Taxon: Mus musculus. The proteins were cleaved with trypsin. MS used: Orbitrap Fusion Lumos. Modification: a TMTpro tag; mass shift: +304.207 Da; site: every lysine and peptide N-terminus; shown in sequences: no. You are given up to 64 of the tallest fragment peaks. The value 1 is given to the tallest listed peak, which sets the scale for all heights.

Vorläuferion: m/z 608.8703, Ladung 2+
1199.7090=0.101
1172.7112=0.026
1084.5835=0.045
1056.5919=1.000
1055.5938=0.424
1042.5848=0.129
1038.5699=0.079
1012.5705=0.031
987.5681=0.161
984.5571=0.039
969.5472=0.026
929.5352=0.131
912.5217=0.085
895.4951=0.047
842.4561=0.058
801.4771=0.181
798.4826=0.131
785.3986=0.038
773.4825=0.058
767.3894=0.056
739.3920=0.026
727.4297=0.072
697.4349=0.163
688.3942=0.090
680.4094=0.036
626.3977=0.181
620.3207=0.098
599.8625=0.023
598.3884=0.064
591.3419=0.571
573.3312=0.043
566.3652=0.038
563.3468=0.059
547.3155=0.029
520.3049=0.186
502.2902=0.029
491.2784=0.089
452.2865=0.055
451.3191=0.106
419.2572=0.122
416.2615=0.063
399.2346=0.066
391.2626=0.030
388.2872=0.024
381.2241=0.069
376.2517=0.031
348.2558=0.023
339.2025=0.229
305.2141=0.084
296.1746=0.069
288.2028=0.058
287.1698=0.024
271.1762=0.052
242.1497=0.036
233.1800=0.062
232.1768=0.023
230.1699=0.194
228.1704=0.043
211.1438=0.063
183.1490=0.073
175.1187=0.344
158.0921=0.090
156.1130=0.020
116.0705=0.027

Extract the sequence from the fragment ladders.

In neutral form, the 2+ precursor at m/z 608.8703 has a mass of 1215.726 Da.

Start at 19.018 (water plus a proton) and follow the y series from the C-terminus:
y1 175.1187: +156.1009 = R
y2 288.2028: +113.0841 = L/I
y3 416.2615: +128.0587 = Q
y5 626.3977: +210.1362 = a gap that may be L/I + P (this step gives no order)
y6 697.4349: +71.0372 = A
y7 798.4826: +101.0477 = T
Difference between MH+ and the last y ion: 418.25 = N with the terminal +304.21

b series, reading in from the N-terminus, initial value a proton (1.007):
b1 419.2572: +418.2499 = N with the terminal +304.21
b2 520.3049: +101.0477 = T
b3 591.3419: +71.0370 = A
b4 688.3942: +97.0523 = P
b5 801.4771: +113.0829 = L/I
b6 929.5352: +128.0581 = Q
Gap between the last b ion and the whole peptide (MH+, less water): 269.19 = a gap that may be L/I + R (this step gives no order)

Result: NTAPIQLR, 1215.726 Da (calculated). The steps do not tell L from I, so the letters chosen there are not shown by the ladders.

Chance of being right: 99%
Fragment assignments:
y1-NH3	158.0921
y1	175.1187
PI-CO internal	183.1490
PI internal	211.1438
IQ internal	242.1497
y2-NH3	271.1762
y2	288.2028
cleaved tag	305.2141
PIQ internal	339.2025
a1	391.2626
y3-NH3	399.2346
y3	416.2615
b1	419.2572
PIQL internal	452.2865
b2-H2O	502.2902
b2	520.3049
a3	563.3468
b3-H2O	573.3312
b3	591.3419
parent-H2O^2	599.8625
y5	626.3977
y6-NH3	680.4094
b4	688.3942
y6	697.4349
a5	773.4825
y7	798.4826
b5	801.4771
b6	929.5352